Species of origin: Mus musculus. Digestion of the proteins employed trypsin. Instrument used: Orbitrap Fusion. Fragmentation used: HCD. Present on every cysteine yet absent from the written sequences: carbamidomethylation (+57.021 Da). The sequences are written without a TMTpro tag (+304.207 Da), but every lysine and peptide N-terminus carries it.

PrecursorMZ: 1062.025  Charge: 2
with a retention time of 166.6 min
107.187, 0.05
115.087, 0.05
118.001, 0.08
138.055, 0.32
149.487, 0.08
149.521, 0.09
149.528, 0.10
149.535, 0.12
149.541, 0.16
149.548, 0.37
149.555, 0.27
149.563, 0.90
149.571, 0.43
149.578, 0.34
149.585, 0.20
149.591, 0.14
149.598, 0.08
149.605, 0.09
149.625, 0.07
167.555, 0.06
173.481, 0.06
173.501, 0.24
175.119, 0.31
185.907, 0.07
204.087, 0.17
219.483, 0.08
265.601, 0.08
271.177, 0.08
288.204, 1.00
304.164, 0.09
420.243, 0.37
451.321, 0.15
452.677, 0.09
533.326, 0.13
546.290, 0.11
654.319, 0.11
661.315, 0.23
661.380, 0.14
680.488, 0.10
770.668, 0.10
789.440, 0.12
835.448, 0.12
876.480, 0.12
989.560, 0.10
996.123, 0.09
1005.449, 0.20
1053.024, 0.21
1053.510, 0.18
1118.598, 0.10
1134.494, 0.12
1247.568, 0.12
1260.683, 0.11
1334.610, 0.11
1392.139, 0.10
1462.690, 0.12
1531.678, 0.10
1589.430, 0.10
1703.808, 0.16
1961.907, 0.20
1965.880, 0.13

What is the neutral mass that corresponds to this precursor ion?
It comes to 2122.035 Da, via (m/z − 1.00728) × 2.

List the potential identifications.
DLQQSIEAASDEEDLR (secure)

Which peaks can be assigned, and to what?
[(175.119, "y(1)"), (288.204, "y(2)"), (661.315, "y(5)"), (1005.449, "y(9)"), (1134.494, "y(10)"), (1247.568, "y(11)"), (1334.610, "y(12)"), (1703.808, "y(15)"), (420.243, "b(1)"), (533.326, "b(2)"), (661.380, "b(3)"), (789.440, "b(4)"), (876.480, "b(5)"), (989.560, "b(6)"), (1118.598, "b(7)"), (1260.683, "b(9)"), (271.177, "y(2)-17"), (1053.024, "parent-18^2+"), (1053.510, "parent-17^2+")]

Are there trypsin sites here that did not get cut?
None were missed.

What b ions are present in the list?
b1, b2, b3, b4, b5, b6, b7 and b9.